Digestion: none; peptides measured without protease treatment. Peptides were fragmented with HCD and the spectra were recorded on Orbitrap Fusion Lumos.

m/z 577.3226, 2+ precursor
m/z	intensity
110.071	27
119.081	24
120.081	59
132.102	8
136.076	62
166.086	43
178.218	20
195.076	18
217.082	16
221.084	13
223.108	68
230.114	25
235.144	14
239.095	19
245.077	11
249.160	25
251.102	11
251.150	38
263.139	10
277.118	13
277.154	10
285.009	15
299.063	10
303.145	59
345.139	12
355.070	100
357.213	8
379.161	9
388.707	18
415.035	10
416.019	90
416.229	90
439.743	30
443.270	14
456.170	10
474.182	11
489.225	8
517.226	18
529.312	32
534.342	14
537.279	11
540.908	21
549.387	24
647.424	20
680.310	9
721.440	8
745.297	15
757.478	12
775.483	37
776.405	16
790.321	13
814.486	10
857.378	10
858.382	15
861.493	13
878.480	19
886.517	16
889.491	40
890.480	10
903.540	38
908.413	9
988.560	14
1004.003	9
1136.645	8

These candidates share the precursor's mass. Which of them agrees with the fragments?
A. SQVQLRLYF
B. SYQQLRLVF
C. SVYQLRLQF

B; SYQQLRLVF.

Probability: 0.99
Assigned peaks: y1+ (166.086) | y4+ (534.342) | y5+ (647.424) | y6+ (775.483) | y7+ (903.540) | b2+ (251.102) | b3+ (379.161) | b6+ (776.405) | b6++ (388.707) | b7+ (889.491) | b8+ (988.560) | y7-NH3+ (886.517) | a2+ (223.108) | a7+ (861.493) | imm(F) (120.081) | imm(Y) (136.076)